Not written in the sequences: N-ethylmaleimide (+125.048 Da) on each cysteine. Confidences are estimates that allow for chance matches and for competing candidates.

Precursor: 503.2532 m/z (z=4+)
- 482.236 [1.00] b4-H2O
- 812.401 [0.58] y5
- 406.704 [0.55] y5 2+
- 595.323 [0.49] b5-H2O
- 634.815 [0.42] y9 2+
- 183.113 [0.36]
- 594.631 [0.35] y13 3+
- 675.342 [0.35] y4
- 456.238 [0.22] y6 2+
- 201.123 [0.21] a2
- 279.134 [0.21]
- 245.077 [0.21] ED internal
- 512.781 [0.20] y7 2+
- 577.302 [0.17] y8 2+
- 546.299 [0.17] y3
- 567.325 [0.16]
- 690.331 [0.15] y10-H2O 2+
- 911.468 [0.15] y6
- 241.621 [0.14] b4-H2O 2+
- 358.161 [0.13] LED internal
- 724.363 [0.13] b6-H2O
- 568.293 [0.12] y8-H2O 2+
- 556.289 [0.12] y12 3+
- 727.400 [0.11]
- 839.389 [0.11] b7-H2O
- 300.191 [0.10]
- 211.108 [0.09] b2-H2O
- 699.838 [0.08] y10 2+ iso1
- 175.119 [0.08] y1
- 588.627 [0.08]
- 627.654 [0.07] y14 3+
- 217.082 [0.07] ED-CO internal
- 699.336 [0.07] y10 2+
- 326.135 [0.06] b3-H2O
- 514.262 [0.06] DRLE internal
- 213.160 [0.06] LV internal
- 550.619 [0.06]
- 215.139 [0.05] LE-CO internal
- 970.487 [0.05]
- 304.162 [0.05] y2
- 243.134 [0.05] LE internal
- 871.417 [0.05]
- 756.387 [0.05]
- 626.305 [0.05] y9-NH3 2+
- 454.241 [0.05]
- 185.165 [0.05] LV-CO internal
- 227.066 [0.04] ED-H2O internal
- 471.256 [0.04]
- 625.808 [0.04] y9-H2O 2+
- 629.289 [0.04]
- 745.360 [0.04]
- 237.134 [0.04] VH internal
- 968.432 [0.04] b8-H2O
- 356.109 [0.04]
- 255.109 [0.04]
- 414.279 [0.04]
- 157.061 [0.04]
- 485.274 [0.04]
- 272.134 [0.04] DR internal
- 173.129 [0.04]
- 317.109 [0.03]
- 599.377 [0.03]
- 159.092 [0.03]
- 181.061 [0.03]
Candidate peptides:
1) EVDRLEDELVHEK[GG]ER - near certain
Modified residues: a diglycine remnant of ubiquitin on K13; Chemical formula: C83H136N26O32; Calculated mass: 2008.9814 Da; Cleavages seen: 13 of 14; Organism: Caenorhabditis elegans; Measured neutral mass: 2008.984 Da; Stretches of unproven order: R4-L5

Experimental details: The sample was obtained from Caenorhabditis elegans. Experimental condition: material: whole worms; genotype: wild type; time: day 5 of adulthood; extract: diGly (K-ε-GG) peptide enrichment; treatment: rpn-6 RNAi. Protease used: trypsin. Which instrument and fragmentation? Q Exactive HF and HCD.